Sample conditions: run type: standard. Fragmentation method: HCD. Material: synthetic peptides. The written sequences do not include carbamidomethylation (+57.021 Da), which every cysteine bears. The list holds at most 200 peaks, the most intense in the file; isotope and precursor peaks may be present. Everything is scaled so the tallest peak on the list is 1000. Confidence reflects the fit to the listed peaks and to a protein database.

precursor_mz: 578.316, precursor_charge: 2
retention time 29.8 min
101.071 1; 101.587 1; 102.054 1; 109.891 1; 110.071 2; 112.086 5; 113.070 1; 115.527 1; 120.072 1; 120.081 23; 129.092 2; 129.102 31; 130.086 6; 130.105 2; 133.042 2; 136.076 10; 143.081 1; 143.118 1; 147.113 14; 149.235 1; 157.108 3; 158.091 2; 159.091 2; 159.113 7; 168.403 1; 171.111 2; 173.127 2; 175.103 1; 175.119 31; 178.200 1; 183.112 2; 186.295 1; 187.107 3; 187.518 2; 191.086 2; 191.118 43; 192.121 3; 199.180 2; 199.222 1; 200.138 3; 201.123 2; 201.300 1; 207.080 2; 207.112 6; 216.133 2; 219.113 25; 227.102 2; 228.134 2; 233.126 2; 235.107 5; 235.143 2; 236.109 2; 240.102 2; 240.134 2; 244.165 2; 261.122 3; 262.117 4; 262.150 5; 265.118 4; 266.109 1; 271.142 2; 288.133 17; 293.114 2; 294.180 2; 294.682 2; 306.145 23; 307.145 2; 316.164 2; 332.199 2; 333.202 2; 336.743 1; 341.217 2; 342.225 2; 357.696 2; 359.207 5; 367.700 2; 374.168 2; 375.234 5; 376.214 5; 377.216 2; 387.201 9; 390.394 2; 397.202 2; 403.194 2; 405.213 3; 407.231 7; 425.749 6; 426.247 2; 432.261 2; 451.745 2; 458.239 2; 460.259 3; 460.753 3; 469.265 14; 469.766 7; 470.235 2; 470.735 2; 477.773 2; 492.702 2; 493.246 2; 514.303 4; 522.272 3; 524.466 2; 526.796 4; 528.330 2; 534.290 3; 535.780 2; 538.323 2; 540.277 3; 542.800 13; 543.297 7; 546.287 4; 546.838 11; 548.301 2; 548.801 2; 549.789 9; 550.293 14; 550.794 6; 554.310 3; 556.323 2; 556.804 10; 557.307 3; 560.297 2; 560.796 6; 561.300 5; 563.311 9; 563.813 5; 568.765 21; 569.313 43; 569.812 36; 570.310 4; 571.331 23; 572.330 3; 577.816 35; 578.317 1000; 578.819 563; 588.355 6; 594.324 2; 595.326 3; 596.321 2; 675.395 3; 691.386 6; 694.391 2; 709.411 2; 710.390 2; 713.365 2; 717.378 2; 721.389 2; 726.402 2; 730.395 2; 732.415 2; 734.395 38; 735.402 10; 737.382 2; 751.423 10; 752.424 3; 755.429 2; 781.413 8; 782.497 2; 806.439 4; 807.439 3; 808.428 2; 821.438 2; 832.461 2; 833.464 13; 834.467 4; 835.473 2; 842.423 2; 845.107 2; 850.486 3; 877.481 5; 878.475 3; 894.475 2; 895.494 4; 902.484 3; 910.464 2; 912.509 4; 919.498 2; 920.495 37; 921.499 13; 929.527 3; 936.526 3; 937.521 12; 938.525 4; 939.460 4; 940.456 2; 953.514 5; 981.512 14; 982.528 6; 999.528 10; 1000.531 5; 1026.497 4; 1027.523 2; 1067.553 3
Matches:
1. AFSVYGRLSR: secure, 99%
Modified residues: none
Theoretical neutral mass: 1154.6196 Da
Intensity explained: 82%
Bonds covered: 8 of 9
Neutral mass: 1154.617 Da
Order not fixed by the main ion series: G6-R7
Assignments: precursor(2+) 578.317; precursor(2+)+i 578.819; precursor-H2O(2+) 569.313; a2 191.118; y6-NH3 734.395; y8-NH3 920.495; precursor-H2O(2+)+i 569.812; y1 175.119; b2 219.113; immonium F 120.081; y5-NH3 571.331; b3 306.145; b3-H2O 288.133; b9 981.512; y8(2+) 469.265; y9(2+) 542.800; y8-NH3+i 921.499; y7-NH3 833.464; y8 937.521; immonium Y 136.076; y6 751.423; y6-NH3+i 735.402; b4-H2O 387.201; internal SV-CO 159.113; y9(2+)+i 543.297; y8(2+)+i 469.766; y7(2+) 425.749; y5 588.355; internal FS-CO 207.112; y3 375.234; internal FS 235.107; immonium R-NH3 112.086; y6(2+) 376.214; a9 953.514; y2 262.150; precursor-H2O(2+)+2i 570.310; y7-NH3+i 834.467; y8+i 938.525; y4-NH3 514.303; y7 850.486; y8-H2O(2+) 460.259; y5-NH3+i 572.330; internal SV 187.107; y8-NH3(2+) 460.753; y1-H2O 157.108; y9-NH3 1067.553; a2+i 192.121; y9-NH3(2+) 534.290; b4 405.213; y6+i 752.424; b3+i 307.145; a4 377.216; y7-NH3+2i 835.473; y7(2+)+i 426.247; y6-NH3(2+) 367.700; internal LS-H2O 183.112; internal LS-CO 173.127; b8 894.475; internal FS+i 236.109; internal LS 201.123; y1-NH3 158.091